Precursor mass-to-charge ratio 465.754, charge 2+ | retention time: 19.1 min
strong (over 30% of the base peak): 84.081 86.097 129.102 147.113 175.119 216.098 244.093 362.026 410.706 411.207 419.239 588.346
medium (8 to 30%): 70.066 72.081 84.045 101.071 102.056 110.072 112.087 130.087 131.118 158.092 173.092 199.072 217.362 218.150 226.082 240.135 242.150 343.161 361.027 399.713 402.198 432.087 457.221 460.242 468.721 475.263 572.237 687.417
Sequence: NEVLGDRK
Estimated probability: 99%
Share of listed intensity explained: 52%
From protein: Phostensin (Ppp1r18, Q8BQ30)
Location: 107-114
Organism: Mus musculus
Fragment matches:
ion	m/z
immonium V	72.08
immonium E-H2O	84.05
immonium K-NH3	84.08
immonium L/I	86.10
immonium E	102.06
immonium R-NH3	112.09
y(1)-H2O	129.10
y(1)-NH3	130.09
y(1)	147.11
a(2)	216.10
b(2)-H2O	226.08
b(2)	244.09
b(3)	343.16
y(4)	475.26
y(5)	588.35
y(6)	687.42

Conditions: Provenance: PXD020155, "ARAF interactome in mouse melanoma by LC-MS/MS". This one is from Mus musculus. Conditions of this sample: strain: NRAS-mutated mouse melanoma cells; material: cultured melanoma cells; medium: HAM F-12 with 10% fetal bovine serum; extract: anti-ARAF immunoprecipitation, on-bead tryptic digest. Peptides were produced with trypsin as the protease. Run on Q Exactive HF-X, fragmented with HCD.